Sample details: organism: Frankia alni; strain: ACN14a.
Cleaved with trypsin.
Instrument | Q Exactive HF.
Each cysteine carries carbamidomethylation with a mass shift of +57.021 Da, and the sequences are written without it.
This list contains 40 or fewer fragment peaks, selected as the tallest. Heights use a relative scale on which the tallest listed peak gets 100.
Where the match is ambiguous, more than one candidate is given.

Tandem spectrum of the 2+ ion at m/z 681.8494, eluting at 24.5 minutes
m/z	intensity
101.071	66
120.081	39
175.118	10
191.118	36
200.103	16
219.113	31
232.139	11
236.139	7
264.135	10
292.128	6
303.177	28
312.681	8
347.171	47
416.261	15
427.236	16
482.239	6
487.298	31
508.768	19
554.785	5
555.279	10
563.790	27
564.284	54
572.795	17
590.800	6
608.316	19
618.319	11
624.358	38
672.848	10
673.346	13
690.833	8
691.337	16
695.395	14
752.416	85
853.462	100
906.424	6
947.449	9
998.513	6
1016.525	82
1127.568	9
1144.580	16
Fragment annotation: {"175.118": "y_1", "232.139": "y_2", "303.177": "y_3", "416.261": "y_4", "487.298": "y_5", "624.358": "y_6", "312.681": "y_6^2", "695.395": "y_7", "752.416": "y_8", "853.462": "y_9", "427.236": "y_9^2", "1016.525": "y_10", "508.768": "y_10^2", "1144.580": "y_11", "572.795": "y_11^2", "608.316": "y_12^2", "219.113": "b_2", "347.171": "b_3", "998.513": "y_10-H2O", "1127.568": "y_11-NH3", "563.790": "y_11-H2O^2", "564.284": "y_11-NH3^2", "191.118": "a_2", "672.848": "precursor-H2O^2", "200.103": "internal AQ", "264.135": "internal QY-CO", "292.128": "internal QY", "101.071": "Imm-Q", "120.081": "Imm-F", "673.346": "precursor-H2O^2+i"}
Plausible peptides:
1. FAQYTGAHAIAGR | 99%
Mass error: +0.2 ppm
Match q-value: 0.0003
Measured neutral mass: 1361.684 Da
Order not fixed by the main ion series: none